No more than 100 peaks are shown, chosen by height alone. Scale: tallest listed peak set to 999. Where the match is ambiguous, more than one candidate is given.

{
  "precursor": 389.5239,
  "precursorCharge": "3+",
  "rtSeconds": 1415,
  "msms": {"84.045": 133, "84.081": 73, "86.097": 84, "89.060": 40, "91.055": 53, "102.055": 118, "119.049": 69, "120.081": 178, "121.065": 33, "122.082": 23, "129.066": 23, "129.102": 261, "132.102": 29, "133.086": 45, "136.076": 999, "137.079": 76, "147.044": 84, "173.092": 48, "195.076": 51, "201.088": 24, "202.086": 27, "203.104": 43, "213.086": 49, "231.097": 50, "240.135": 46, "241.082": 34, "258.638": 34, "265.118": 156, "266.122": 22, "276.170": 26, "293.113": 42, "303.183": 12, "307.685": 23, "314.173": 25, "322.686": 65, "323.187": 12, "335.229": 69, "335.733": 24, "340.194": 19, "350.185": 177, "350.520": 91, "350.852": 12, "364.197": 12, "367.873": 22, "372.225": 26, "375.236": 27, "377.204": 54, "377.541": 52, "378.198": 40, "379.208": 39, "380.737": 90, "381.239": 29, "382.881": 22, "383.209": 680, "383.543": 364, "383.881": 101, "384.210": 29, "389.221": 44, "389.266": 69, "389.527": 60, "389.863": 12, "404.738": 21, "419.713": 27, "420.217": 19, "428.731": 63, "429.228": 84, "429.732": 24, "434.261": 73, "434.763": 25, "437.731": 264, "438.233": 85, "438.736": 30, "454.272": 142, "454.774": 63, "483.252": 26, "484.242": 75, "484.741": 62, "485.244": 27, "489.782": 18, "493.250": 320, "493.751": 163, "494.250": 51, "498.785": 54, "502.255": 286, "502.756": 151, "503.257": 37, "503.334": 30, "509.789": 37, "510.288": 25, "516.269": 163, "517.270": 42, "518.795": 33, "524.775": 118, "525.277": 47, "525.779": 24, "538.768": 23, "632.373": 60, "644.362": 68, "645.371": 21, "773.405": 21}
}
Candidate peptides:
- YETEKHRGF - 0.99
Modifications: none; Elemental formula: C52H75N15O16; Mass error: -1.5 ppm; Backbone bonds with an ion: 6 of 8; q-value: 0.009; Source protein: Peptidyl-prolyl cis-trans isomerase E (PPIE, Q9UNP9); Organism: Homo sapiens; Stretches of unproven order: R7-F9
Peaks accounted for:
379.208  y3
516.269  y4
258.638  y4²⁺
644.362  y5
322.686  y5²⁺
773.405  y6
437.731  y7²⁺
502.255  y8²⁺
293.113  b2
314.173  y5-NH3²⁺
378.198  y6-H2O²⁺
428.731  y7-H2O²⁺
493.250  y8-H2O²⁺
265.118  a2
389.527  precursor³⁺
203.104  int. ET-CO
213.086  int. ET-H2O
231.097  int. ET
84.045  Imm-E-H2O
84.081  Imm-K-NH3
102.055  Imm-E
120.081  Imm-F
136.076  Imm-Y
137.079  Imm-Y+i
266.122  a2+i
323.187  y5²⁺+i
389.863  precursor³⁺+i
438.233  y7²⁺+i
438.736  y7²⁺+2i
493.751  y8-H2O²⁺+i
494.250  y8-H2O²⁺+2i
502.756  y8²⁺+i
503.257  y8²⁺+2i
517.270  y4+i
645.371  y5+i

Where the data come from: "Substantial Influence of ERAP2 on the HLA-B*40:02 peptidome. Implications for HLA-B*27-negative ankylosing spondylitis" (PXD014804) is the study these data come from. Sample source (organism): Homo sapiens. The sample: strain: HMy2.C1R transfected with HLA-B*40:02; material: B lymphoblastoid cells; extract: HLA class I-bound peptides (W6/32 immunoaffinity, acid elution). Sample preparation did not include digestion with a protease. Instrument and fragmentation method: Q Exactive, HCD.